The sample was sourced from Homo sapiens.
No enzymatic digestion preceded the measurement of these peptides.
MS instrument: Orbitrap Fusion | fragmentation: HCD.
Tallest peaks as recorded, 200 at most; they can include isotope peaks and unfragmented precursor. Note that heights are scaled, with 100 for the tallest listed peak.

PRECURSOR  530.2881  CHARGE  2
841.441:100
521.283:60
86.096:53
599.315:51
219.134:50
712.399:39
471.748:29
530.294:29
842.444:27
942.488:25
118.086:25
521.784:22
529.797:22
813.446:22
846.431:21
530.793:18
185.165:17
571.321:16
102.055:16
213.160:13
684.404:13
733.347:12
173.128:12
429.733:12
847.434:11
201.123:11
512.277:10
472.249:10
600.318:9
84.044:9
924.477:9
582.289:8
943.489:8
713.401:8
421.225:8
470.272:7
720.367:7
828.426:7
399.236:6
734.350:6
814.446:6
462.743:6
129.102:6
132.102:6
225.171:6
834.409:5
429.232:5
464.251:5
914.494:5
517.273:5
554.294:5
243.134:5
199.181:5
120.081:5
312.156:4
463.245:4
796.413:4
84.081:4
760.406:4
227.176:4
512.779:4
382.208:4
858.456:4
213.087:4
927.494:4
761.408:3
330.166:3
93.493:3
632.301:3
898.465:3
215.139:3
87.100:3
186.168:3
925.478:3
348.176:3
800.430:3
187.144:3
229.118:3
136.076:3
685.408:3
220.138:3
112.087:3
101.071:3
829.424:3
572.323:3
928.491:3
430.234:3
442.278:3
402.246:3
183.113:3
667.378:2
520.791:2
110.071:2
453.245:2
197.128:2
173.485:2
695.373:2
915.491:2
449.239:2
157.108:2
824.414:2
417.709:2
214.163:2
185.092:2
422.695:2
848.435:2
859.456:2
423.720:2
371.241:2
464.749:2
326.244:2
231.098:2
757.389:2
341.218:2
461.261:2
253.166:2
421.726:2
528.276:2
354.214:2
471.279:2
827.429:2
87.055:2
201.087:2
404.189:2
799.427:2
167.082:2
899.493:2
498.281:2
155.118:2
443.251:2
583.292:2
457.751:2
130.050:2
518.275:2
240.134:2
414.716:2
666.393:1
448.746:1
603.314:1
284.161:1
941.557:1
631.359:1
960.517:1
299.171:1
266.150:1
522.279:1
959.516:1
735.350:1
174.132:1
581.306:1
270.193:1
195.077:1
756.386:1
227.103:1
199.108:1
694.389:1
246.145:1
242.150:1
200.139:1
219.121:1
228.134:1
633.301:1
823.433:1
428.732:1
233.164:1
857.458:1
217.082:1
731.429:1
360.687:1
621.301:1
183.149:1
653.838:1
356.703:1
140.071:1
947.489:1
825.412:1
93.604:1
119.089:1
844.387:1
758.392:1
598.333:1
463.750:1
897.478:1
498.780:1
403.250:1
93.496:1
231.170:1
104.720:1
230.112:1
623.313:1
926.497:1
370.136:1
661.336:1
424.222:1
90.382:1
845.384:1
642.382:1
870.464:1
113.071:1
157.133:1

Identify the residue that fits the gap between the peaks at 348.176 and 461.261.
That is a gap of 113.085, so it matches leucine or isoleucine (L/I) (residue mass 113.084).

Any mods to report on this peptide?
None.

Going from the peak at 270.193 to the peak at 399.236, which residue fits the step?
The interval measures 129.043 and matches glutamate (E), residue mass 129.043.

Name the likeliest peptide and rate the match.
RLEAELETV (confident)

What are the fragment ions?
84.044 imm E-H2O
86.096 imm L/I
87.100 imm L/I M+1
102.055 imm E
112.087 imm R-NH3
118.086 y1
119.089 y1 M+1
201.087 int. EA
201.123 y2-H2O
213.087 int. ET-H2O
215.139 int. LE-CO
219.134 y2
220.138 y2 M+1
231.098 int. ET
243.134 int. LE
253.166 b2-NH3
270.193 b2
330.166 y3-H2O
348.176 y3
356.703 b6^2
371.241 a3
382.208 b3-NH3
399.236 b3
421.225 b7^2
421.726 b7^2 M+1
442.278 a4
443.251 y4-H2O
453.245 b4-NH3
461.261 y4
462.743 b8-H2O^2
463.245 b8-H2O^2 M+1
463.750 b8-H2O^2 M+2
470.272 b4
471.279 b4 M+1
471.748 b8^2
472.249 b8^2 M+1
521.283 precursor-H2O^2
521.784 precursor-H2O^2 M+1
571.321 a5
572.323 a5 M+1
581.306 b5-H2O
582.289 b5-NH3
583.292 b5-NH3 M+1
599.315 b5
600.318 b5 M+1
661.336 y6
684.404 a6
685.408 a6 M+1
694.389 b6-H2O
695.373 b6-NH3
712.399 b6
713.401 b6 M+1
813.446 a7
814.446 a7 M+1
823.433 b7-H2O
824.414 b7-NH3
825.412 b7-NH3 M+1
841.441 b7
842.444 b7 M+1
914.494 a8
915.491 a8 M+1
924.477 b8-H2O
925.478 b8-H2O M+1
942.488 b8
943.489 b8 M+1